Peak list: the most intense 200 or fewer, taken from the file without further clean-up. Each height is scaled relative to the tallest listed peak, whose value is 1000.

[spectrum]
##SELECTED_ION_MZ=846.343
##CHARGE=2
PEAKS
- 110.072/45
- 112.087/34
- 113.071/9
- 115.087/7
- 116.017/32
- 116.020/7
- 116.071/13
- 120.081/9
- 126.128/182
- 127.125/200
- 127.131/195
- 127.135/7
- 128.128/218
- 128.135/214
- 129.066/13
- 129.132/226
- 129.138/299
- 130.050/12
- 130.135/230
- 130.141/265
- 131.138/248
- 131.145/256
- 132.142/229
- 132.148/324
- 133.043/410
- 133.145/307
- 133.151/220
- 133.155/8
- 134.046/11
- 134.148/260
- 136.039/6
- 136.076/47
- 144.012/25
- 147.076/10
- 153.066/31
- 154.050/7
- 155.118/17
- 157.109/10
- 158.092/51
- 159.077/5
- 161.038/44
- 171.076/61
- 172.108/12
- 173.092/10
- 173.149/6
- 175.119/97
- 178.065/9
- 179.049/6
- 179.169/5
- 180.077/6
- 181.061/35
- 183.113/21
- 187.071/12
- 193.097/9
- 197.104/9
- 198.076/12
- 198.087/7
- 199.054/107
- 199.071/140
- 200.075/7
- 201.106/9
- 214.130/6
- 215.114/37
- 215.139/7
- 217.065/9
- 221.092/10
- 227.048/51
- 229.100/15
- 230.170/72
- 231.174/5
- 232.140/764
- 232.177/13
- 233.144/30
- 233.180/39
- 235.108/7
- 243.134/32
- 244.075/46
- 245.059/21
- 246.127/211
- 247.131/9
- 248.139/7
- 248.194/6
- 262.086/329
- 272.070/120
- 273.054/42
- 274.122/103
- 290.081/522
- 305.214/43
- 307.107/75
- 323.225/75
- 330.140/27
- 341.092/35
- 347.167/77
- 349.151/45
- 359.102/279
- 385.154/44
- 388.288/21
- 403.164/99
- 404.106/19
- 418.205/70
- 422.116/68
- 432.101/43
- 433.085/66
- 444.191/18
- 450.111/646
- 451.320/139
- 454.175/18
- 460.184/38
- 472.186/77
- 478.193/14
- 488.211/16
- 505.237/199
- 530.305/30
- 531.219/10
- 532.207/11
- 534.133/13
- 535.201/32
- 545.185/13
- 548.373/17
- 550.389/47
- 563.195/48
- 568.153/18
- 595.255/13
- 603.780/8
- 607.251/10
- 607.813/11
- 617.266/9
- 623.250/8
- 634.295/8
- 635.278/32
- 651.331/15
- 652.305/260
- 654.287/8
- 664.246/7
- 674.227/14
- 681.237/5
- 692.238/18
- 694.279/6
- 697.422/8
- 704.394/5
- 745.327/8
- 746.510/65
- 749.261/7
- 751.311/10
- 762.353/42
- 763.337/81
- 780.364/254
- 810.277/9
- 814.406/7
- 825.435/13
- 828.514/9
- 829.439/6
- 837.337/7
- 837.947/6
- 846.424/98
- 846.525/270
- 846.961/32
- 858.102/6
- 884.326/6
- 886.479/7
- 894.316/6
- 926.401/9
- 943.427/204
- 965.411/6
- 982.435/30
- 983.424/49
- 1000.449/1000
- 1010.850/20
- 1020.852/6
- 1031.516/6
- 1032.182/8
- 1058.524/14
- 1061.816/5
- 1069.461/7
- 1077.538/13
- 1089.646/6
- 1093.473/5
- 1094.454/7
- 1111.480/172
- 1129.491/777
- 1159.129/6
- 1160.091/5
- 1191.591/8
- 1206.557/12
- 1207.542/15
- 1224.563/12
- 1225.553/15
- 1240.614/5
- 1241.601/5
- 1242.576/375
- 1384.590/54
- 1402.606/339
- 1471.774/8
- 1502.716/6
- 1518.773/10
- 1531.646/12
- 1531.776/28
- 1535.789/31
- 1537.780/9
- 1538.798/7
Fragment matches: y9 = 1000.449; y10 = 1129.491; y2 = 232.140; b3 = 450.111; b2 = 290.081; imm(C(cam)) = 133.043; y11 = 1242.576; y12 = 1402.606; a2 = 262.086; reporter = 132.148; reporter = 133.145; reporter = 129.138; reporter = 130.141; reporter = 134.148; y6 = 652.305; reporter = 131.145; y7 = 780.364; reporter = 131.138; reporter = 130.135; reporter = 132.142; reporter = 129.132; reporter = 133.151; reporter = 128.128; reporter = 128.135; internal C[Carbamidomethyl]L-CO = 246.127; y8 = 943.427; reporter = 127.125; y5 = 505.237; reporter = 127.131; reporter = 126.128; y10-H2O = 1111.480; b2-H2O = 272.070; internal C[Carbamidomethyl]L = 274.122; internal EC[Carbamidomethyl]L = 403.164; y1 = 175.119; y7-NH3 = 763.337; y3 = 347.167; y4 = 418.205; a3 = 422.116; y12-H2O = 1384.590; y1-NH3 = 158.092; y9-NH3 = 983.424; b4 = 563.195; imm(Y) = 136.076; internal GYQ = 349.151; internal EC[Carbamidomethyl]L-H2O = 385.154; b3-H2O = 432.101; y7-H2O = 762.353; internal C[Carbamidomethyl]LEG = 460.184; y2-NH3 = 215.114; imm(R-NH3) = 112.087; internal LE = 243.134; y6-NH3 = 635.278; a4 = 535.201; y9-H2O = 982.435; y2 M+1 = 233.144; y3-NH3 = 330.140; b5 = 692.238; y5-NH3 = 488.211; y11-NH3 = 1225.553; internal EGYQ = 478.193; b5-H2O = 674.227; b4-H2O = 545.185; y11-H2O = 1224.563; internal EG = 187.071; y13 = 1531.646; internal EC[Carbamidomethyl]LE = 532.207; y1-H2O = 157.109; internal GY = 221.092; y8-NH3 = 926.401; imm(F) = 120.081; internal GY-CO = 193.097; internal C[Carbamidomethyl]L-CO M+1 = 247.131; y6-H2O = 634.295; reporter = 133.155; a5 = 664.246; b6 = 749.261; internal FS = 235.108; precursor-H2O(2+) = 837.337; reporter = 127.135; internal LE-CO = 215.139; y2-H2O = 214.130; b7-H2O = 894.316; internal SA = 159.077
Possible peptides:
1. C[Carbamidomethyl]EC[Carbamidomethyl]LEGYQFSADGR (99%)
Explained intensity: 80% | Bond coverage: 13 of 13 | Source protein: Nidogen-1 (NID1, A0A9F2R418) | Protein's organism: Python bivittatus | Neutral mass: 1690.671 Da

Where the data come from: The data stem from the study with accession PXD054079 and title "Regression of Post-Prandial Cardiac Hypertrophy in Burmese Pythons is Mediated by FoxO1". Sampled organism(s): Python bivittatus. Sample conditions: material: heart ventricle tissue; mixed: pooled feeding timepoints (TMT multiplex). Digestion of the proteins employed trypsin. Tandem mass spectra were obtained on Q Exactive HF-X. Peaks come from MaxQuant's processed lists, in which most multiply charged fragments are given as 1+.